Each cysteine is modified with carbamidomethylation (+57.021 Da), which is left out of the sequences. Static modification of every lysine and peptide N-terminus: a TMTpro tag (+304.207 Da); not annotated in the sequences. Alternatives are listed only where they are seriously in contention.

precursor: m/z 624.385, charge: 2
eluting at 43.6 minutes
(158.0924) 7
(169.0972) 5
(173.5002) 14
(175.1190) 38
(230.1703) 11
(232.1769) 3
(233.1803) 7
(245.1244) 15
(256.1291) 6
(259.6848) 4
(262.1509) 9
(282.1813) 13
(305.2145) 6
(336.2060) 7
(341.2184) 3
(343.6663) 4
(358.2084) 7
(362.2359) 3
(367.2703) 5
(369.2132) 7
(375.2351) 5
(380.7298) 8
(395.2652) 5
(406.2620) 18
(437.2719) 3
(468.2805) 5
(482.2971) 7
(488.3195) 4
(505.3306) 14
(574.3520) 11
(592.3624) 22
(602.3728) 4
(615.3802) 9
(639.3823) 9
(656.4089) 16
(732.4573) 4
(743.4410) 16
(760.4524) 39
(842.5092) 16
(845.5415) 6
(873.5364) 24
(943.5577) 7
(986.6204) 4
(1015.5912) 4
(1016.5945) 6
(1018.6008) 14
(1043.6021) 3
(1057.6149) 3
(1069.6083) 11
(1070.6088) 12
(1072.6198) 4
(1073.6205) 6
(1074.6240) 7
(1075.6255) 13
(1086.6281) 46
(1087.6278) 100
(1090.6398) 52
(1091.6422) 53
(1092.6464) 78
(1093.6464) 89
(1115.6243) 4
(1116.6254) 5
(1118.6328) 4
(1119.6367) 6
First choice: TVSPALISR
How sure: 99%
Other candidates: n/a
Backbone bonds with an ion: 7 of 8
Measured neutral mass: 1246.755 Da
Ion assignments: 158.0924 (y1-NH3); 175.1190 (y1); 245.1244 (y2-NH3); 256.1291 (internal SPA); 262.1509 (y2); 282.1813 (internal PAL); 305.2145 (whole tag); 358.2084 (y3-NH3); 369.2132 (internal SPAL); 375.2351 (y3); 395.2652 (internal PALI); 406.2620 (b1); 482.2971 (internal PALIS); 488.3195 (y4); 505.3306 (b2); 574.3520 (b3-H2O); 592.3624 (b3); 615.3802 (prec-H2O^2); 639.3823 (y6-NH3); 656.4089 (y6); 732.4573 (a5); 743.4410 (y7); 760.4524 (b5); 842.5092 (y8); 845.5415 (a6); 873.5364 (b6); 986.6204 (b7)

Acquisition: The origin of the sample is Rattus norvegicus. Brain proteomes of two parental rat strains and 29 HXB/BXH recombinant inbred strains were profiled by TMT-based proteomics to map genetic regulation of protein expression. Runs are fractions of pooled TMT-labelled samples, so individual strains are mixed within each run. Sample conditions: material: whole brain. Digestion enzyme: trypsin. Instrument used: Orbitrap Fusion. Fragmentation used: HCD.